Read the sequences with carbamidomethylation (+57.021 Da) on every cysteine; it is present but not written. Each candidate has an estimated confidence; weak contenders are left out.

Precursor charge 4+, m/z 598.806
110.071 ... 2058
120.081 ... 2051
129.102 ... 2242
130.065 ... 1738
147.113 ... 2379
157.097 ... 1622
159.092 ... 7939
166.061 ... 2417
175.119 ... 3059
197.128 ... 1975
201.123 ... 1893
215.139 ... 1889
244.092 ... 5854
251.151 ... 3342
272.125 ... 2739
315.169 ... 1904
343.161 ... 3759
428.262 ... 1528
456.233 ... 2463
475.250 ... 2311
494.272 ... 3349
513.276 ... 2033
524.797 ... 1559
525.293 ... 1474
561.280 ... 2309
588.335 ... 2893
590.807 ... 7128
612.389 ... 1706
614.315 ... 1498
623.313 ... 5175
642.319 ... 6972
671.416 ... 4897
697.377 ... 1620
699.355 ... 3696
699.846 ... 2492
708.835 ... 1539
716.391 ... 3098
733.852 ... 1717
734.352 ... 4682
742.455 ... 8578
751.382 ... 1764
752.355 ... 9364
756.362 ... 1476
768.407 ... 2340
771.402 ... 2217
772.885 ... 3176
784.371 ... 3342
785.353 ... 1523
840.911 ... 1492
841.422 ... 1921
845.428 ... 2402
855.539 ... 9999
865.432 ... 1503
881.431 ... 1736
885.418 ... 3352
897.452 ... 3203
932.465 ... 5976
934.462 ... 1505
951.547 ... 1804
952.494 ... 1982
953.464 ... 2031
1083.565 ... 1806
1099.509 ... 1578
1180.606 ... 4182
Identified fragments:
y(1) +R: 175.119
y(4) +GSH: 456.233
y(6) +QL: 697.377
y(7) +A: 768.407
y(8) +E: 897.452
y(10) +SV: 1083.565
y(11) +P: 1180.606
y(11)²⁺: 590.807
b(5): 513.276
b(6) +E: 642.319
b(8) +WG: 885.418
b(10) +VD: 1099.509
y(7)-NH3: 751.382
internal GVD: 272.125
immonium H: 110.071
immonium W: 159.092
Putative IDs:
1. RLDGAEWGVDLPSVEAQLGSHR | confident
Monoisotopic mass: 2391.1931 Da; Matched intensity: 28%; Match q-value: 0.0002; Neutral mass: 2391.195 Da; Order not shown by the fragments: R1-A5, W7-G8, V9-D10, S13-V14, Q17-L18, G19-H21
Another precursor seems to contribute: DAGVIAGLNVLR, charge 2, m/z 599.35; its peaks: b(3) 244.092, b(4) 343.161, y(6) 671.416, y(7) 742.455, y(8) 855.539

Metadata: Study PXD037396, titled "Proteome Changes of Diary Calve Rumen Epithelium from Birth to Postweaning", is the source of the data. Taxonomy: Bos taurus. Experimental condition: strain: Holstein; material: rumen epithelium. Cleavage enzyme: trypsin. Fragmentation was carried out by HCD, with Q Exactive HF as the instrument.